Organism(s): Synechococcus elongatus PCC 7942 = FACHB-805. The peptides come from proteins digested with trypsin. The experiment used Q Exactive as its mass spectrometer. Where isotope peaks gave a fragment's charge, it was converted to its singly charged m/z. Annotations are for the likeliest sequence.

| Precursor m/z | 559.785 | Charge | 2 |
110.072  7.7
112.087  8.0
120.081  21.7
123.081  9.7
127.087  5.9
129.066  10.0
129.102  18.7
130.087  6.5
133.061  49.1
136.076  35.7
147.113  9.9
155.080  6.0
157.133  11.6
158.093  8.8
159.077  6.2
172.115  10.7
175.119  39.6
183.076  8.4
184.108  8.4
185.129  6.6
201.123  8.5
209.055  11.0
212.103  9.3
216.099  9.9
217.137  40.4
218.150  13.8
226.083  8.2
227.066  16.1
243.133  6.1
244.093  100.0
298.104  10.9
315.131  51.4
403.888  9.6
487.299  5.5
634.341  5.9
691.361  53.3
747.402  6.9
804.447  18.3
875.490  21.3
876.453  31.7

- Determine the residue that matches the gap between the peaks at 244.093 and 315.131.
  Here the gap is 71.038, a match for alanine (A) with its residue mass of 71.037.

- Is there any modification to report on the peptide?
  No, there is none to report.

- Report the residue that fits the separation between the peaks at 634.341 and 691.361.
  The gap is 57.020, which matches glycine (G), residue mass 57.021.

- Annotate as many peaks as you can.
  {"y1": 147.113, "y2": 218.150, "y6": 634.341, "y7": 691.361, "y8": 804.447, "y9": 875.490, "b2": 244.093, "b3": 315.131, "y1-H2O": 129.102, "y1-NH3": 130.087, "y2-NH3": 201.123, "b2-H2O": 226.083, "b2-NH3": 227.066, "b3-NH3": 298.104, "a2": 216.099, "internal AI-CO": 157.133, "internal AI": 185.129, "internal LE": 243.133}

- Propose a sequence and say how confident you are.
  DQAIGSSLEAK
P(correct): 90%

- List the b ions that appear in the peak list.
  b2 and b3.

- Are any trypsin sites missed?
  None.

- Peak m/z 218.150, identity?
  Ion y2 is the peak at m/z 218.150: the last 2 residues (AK), charge 1+.

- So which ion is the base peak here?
  The identity of the m/z 244.093 peak is b2: the first 2 residues (DQ), charge 1+.